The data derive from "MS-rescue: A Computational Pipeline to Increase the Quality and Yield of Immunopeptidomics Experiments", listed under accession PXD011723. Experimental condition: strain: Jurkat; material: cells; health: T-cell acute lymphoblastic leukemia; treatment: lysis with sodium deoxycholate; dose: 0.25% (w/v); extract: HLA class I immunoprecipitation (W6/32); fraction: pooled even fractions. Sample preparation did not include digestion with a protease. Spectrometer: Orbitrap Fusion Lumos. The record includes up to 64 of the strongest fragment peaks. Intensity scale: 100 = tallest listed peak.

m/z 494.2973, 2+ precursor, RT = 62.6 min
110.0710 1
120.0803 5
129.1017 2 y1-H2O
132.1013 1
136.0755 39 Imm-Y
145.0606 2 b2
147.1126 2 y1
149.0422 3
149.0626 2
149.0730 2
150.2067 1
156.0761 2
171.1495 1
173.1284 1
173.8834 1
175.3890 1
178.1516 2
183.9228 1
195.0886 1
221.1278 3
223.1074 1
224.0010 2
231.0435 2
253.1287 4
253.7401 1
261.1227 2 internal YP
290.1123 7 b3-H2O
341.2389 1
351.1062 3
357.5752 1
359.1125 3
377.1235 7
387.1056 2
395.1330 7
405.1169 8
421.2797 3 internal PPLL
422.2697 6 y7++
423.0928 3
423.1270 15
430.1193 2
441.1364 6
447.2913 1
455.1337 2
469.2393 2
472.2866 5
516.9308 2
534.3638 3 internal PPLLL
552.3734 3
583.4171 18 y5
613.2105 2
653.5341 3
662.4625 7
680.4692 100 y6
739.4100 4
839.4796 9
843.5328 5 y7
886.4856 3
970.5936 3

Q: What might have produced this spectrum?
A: GSYPPLLLK
Confidence: firm

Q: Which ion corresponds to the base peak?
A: m/z 680.4692 is labelled y6, which refers to the last 6 residues (PPLLLK), charge 1+.

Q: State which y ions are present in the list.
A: y1, y5, y6 and y7.